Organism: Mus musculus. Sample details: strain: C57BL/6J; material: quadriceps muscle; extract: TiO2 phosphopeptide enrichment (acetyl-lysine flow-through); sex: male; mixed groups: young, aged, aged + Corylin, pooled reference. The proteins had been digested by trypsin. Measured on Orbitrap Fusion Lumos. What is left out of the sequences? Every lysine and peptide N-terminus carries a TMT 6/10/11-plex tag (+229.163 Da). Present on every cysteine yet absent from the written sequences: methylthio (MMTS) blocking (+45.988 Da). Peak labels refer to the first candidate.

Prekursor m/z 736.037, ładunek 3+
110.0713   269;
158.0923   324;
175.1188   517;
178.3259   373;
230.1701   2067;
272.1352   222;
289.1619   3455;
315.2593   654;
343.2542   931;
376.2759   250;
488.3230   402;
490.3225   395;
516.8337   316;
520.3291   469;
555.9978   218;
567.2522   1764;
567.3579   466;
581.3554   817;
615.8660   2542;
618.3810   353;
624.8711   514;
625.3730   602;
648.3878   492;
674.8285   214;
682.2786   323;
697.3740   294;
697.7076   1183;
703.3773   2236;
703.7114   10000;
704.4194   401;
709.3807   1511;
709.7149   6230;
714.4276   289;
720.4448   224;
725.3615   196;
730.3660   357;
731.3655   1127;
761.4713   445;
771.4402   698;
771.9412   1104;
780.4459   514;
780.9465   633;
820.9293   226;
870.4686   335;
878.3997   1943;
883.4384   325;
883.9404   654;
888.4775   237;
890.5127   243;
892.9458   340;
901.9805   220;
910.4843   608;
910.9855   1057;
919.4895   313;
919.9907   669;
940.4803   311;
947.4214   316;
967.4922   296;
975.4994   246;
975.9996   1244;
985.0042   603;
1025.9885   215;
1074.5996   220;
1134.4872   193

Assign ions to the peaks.
- y1, 175.1188
- y3, 289.1619
- y5, 567.2522
- y6, 682.2786
- y8, 878.3997
- b1, 343.2542
- b2, 490.3225
- b3, 618.3810
- b4²⁺, 488.3230
- b5²⁺, 516.8337
- b6²⁺, 581.3554
- y1-NH3, 158.0923
- y3-NH3, 272.1352
- y9-H3PO4, 947.4214
- y14-H3PO4²⁺, 883.4384
- b7-H3PO4²⁺, 615.8660
- b10-H3PO4²⁺, 771.4402
- b12-H3PO4²⁺, 910.4843
- a1, 315.2593
- precursor-H3PO4³⁺, 703.3773
- precursor-NH3³⁺, 730.3660
- whole tag, 230.1701
- b10-H3PO4²⁺ iso1, 771.9412
- y14-H3PO4²⁺ iso1, 883.9404
- b12-H3PO4²⁺ iso1, 910.9855

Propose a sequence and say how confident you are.
#1 IFQKGES(+79.97)PVDYDGGR (confidence 99%)

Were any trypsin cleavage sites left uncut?
The enzyme failed to cut after K4, giving a count of 1.

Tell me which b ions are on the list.
b1, b2, b3, b4, b5 and b6.

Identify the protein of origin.
Protein disulfide-isomerase A6 (Pdia6, Q922R8), residues 242 to 256.